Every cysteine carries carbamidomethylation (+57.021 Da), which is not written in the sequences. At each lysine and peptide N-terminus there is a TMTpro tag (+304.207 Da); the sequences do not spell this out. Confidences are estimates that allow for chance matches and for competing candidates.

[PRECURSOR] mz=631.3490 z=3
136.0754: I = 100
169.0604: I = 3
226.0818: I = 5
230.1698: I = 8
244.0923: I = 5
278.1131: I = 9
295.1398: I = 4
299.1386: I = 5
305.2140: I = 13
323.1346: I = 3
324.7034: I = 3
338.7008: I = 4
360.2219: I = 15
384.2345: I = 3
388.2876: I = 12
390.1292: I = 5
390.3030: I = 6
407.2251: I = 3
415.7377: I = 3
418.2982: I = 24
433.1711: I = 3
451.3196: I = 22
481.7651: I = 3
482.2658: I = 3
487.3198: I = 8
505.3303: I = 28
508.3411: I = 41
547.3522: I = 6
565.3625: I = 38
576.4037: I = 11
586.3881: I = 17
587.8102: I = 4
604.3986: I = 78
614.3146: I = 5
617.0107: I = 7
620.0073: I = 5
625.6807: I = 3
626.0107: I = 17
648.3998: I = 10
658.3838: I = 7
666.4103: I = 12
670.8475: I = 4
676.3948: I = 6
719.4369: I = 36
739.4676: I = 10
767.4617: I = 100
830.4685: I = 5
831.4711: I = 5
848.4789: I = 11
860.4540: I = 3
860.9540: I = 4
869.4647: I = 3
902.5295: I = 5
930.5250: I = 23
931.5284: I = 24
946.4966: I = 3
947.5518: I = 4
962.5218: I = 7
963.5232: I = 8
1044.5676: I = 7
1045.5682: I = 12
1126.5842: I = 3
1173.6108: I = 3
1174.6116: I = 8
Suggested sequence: ISVYYNEAT[Dehydrated]GGK
Confidence in the match: 0.75
Alternatives: something else - 0.25
Peak annotations:
136.0754: I = 100 "Y immonium"
169.0604: I = 3 "?"
226.0818: I = 5 "int NE-H2O"
230.1698: I = 8 "?"
244.0923: I = 5 "int NE"
278.1131: I = 9 "int YN"
295.1398: I = 4 "?"
299.1386: I = 5 "?"
305.2140: I = 13 "whole tag"
323.1346: I = 3 "?"
324.7034: I = 3 "y4++"
338.7008: I = 4 "?"
360.2219: I = 15 "y5++"
384.2345: I = 3 "?"
388.2876: I = 12 "?"
390.1292: I = 5 "?"
390.3030: I = 6 "a1"
407.2251: I = 3 "?"
415.7377: I = 3 "y6-H2O++"
418.2982: I = 24 "b1"
433.1711: I = 3 "?"
451.3196: I = 22 "y1"
481.7651: I = 3 "y7++"
482.2658: I = 3 "y7++ 13C"
487.3198: I = 8 "b2-H2O"
505.3303: I = 28 "b2"
508.3411: I = 41 "y2"
547.3522: I = 6 "y3-H2O"
565.3625: I = 38 "y3"
576.4037: I = 11 "a3"
586.3881: I = 17 "b3-H2O"
587.8102: I = 4 "?"
604.3986: I = 78 "b3"
614.3146: I = 5 "?"
617.0107: I = 7 "?"
620.0073: I = 5 "?"
625.6807: I = 3 "parent-NH3+++"
626.0107: I = 17 "?"
648.3998: I = 10 "y4"
658.3838: I = 7 "?"
666.4103: I = 12 "?"
670.8475: I = 4 "?"
676.3948: I = 6 "?"
719.4369: I = 36 "y5"
739.4676: I = 10 "a4"
767.4617: I = 100 "b4"
830.4685: I = 5 "y6-H2O"
831.4711: I = 5 "y6-H2O 13C"
848.4789: I = 11 "y6"
860.4540: I = 3 "?"
860.9540: I = 4 "?"
869.4647: I = 3 "?"
902.5295: I = 5 "a5"
930.5250: I = 23 "b5"
931.5284: I = 24 "b5 13C"
946.4966: I = 3 "?"
947.5518: I = 4 "?"
962.5218: I = 7 "y7"
963.5232: I = 8 "y7 13C"
1044.5676: I = 7 "b6"
1045.5682: I = 12 "?"
1126.5842: I = 3 "?"
1173.6108: I = 3 "b7"
1174.6116: I = 8 "?"

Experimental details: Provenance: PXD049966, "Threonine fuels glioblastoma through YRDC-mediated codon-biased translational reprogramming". Material from Homo sapiens was analysed. Proteolytic enzyme: trypsin. How were the spectra acquired? On Orbitrap Fusion Lumos, using HCD.